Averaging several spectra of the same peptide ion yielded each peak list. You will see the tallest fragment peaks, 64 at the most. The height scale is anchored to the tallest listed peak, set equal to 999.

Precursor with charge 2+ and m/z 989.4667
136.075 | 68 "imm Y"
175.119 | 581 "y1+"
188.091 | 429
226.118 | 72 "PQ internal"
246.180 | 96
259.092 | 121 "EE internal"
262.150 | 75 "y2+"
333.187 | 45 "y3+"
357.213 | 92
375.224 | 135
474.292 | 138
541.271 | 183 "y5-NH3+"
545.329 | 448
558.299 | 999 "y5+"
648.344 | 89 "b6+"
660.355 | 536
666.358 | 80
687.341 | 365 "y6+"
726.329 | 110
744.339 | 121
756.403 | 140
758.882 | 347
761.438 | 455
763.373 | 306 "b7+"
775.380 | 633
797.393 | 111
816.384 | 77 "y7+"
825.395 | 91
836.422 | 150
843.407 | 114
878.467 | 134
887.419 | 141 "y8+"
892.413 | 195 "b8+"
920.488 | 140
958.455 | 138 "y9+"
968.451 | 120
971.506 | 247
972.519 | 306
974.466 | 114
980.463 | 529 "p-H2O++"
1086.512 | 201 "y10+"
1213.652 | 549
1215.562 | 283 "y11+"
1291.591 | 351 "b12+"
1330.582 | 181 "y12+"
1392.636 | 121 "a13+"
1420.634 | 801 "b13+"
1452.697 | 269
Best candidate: AGYSLRDEQAAEEPQASR, near certain
Chemical formula: C81H128N26O32 | Intensity explained: 49%

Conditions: The analysed material came from Escherichia coli. The technique used to fragment the peptides was HCD.